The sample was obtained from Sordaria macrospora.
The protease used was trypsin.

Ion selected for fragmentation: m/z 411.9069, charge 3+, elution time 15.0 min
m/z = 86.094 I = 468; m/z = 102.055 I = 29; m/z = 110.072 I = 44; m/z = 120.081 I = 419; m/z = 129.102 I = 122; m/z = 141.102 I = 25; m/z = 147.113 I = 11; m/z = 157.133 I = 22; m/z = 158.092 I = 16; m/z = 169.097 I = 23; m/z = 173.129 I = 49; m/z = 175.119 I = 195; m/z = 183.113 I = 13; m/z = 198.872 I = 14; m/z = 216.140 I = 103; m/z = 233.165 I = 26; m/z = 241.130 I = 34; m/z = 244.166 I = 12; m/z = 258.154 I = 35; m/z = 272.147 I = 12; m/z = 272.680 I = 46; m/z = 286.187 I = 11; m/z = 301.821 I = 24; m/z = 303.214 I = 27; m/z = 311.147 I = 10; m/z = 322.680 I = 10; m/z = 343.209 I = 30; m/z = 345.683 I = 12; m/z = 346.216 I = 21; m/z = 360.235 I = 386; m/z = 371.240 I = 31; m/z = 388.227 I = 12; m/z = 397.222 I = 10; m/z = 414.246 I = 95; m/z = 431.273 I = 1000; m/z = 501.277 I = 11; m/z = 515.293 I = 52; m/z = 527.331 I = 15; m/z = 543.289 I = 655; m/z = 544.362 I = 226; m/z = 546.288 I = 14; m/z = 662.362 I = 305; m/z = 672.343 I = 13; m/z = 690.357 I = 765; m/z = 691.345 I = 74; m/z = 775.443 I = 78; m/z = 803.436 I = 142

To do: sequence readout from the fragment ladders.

At charge 3+, a precursor m/z of 411.9069 gives a neutral mass of 1232.699 Da.

y-ion ladder, read starting at the C-terminus, from H2O plus a proton (19.018):
y1 175.119: +156.101 = R
y2 303.214: +128.095 = K
y3 360.235: +57.021 = G
y4 431.273: +71.038 = A
y5 544.362: +113.089 = L/I
Step from the final y ion to the whole peptide (MH+): 689.34 = an unread stretch

b series, read from the N-terminus, beginning at a proton (1.007):
b2 258.154: +257.147 = a gap (could be E + K, or R + T, in either order)
b? 414.246: +156.092 = a gap (could be R, or G + V, in either order)
b? 543.289: +129.043 = E
b? 690.357: +147.068 = F
b? 803.436: +113.079 = L/I

Result: [257.147][156.092]EFLAGKR, incomplete where a mass is shown. Each L may be isoleucine.

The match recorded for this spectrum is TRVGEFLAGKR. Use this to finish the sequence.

The gap of 257.147 is TR, calculated 257.149.
The gap of 156.092 is VG, calculated 156.090.
Whole peptide: calculated 1232.699 Da, measured 1232.699.

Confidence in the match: 0.99
Peaks accounted for:
102.055 → immonium E
120.081 → immonium F
158.092 → y1-NH3
175.119 → y1
216.140 → y4^2
241.130 → b2-NH3
258.154 → b2
272.147 → b5^2
272.680 → y5^2
286.187 → y2-NH3
303.214 → y2
343.209 → y3-NH3
345.683 → b6^2
346.216 → y6^2
360.235 → y3
397.222 → b4-NH3
414.246 → b4
431.273 → y4
515.293 → a5
527.331 → y5-NH3
543.289 → b5
544.362 → y5
662.362 → a6
672.343 → b6-H2O
690.357 → b6
775.443 → a7
803.436 → b7